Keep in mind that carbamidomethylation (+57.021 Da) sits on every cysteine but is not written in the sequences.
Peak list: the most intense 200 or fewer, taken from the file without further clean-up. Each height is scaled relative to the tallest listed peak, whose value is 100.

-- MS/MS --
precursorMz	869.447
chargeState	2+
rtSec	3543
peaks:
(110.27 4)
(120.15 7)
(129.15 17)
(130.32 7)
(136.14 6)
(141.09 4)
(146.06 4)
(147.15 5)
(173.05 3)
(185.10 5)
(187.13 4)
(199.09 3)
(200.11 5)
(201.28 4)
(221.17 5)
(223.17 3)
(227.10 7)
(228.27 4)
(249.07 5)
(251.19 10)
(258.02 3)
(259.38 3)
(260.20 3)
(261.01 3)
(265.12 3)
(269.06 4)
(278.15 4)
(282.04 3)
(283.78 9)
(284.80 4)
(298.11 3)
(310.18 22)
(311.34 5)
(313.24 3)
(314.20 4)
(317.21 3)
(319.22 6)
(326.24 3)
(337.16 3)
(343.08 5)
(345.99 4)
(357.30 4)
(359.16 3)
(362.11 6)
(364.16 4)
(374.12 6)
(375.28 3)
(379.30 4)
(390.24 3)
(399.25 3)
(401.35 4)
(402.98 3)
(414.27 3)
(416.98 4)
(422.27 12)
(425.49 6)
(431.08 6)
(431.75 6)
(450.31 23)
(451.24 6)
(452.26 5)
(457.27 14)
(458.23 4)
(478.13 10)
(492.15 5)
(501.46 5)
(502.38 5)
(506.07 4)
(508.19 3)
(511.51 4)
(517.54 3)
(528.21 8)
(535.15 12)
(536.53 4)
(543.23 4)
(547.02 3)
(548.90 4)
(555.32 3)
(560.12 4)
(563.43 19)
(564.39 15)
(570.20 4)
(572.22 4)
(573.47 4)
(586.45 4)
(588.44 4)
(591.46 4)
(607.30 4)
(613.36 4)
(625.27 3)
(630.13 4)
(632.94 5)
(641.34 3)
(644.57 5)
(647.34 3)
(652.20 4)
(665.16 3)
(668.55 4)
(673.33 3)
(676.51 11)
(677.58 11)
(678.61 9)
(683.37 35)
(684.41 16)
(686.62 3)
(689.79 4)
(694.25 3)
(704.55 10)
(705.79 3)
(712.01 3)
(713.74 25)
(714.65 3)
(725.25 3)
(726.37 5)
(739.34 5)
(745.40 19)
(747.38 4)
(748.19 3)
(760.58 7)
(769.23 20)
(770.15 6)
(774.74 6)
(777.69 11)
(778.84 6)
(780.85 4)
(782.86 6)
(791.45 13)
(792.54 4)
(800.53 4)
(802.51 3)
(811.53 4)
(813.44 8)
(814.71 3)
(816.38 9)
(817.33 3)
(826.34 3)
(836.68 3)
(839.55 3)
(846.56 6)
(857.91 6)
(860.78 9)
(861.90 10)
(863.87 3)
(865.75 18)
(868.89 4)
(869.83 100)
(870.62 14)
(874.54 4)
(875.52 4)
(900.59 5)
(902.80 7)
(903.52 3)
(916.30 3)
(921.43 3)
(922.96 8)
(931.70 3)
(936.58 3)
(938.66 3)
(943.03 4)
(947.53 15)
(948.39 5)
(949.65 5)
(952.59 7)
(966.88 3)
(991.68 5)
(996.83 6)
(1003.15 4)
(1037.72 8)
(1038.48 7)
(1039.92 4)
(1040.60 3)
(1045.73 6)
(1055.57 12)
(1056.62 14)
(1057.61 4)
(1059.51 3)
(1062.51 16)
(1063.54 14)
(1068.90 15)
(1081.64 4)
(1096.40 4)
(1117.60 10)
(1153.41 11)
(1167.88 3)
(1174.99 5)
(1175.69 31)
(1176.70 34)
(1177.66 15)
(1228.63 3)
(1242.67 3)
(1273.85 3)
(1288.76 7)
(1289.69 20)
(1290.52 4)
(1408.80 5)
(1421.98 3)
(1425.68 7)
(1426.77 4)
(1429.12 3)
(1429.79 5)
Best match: IAQHLIDTYPEFYK
Reliability: high
PTMs: none
Matched intensity: 25%
Bonds covered: 12 of 13
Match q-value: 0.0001
Residues whose order the peaks leave open: I1-A2
What each peak is:
ion	m/z
F immonium	120.15
y1-H2O	129.15
Y immonium	136.14
y1	147.15
b2	185.10
y2	310.18
b3	313.24
a4	422.27
b4	450.31
b4 13C	451.24
y3	457.27
y3 13C	458.23
b5	563.43
y4	586.45
b11²⁺	641.34
b6	676.51
y5	683.37
y5 13C	684.41
y12²⁺	777.69
b7	791.45
b7 13C	792.54
y6	846.56
b8-H2O	874.54
b8-NH3	875.52
y7	947.53
y7 13C	948.39
b9	1055.57
y8	1062.51
y9	1175.69
y10	1288.76
y11	1425.68
y11 13C	1426.77

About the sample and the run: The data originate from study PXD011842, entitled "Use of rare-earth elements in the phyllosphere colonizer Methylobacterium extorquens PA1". Species: Methylorubrum extorquens PA1. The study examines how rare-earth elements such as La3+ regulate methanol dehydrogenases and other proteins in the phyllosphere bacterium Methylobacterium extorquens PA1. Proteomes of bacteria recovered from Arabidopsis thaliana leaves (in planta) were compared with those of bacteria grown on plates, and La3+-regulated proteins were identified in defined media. Conditions of this sample: strain: PA1; material: bacterial cells. Proteolytic enzyme: trypsin. Run on Orbitrap Fusion, fragmented with HCD. Expect fragment mass errors of up to 0.5 m/z.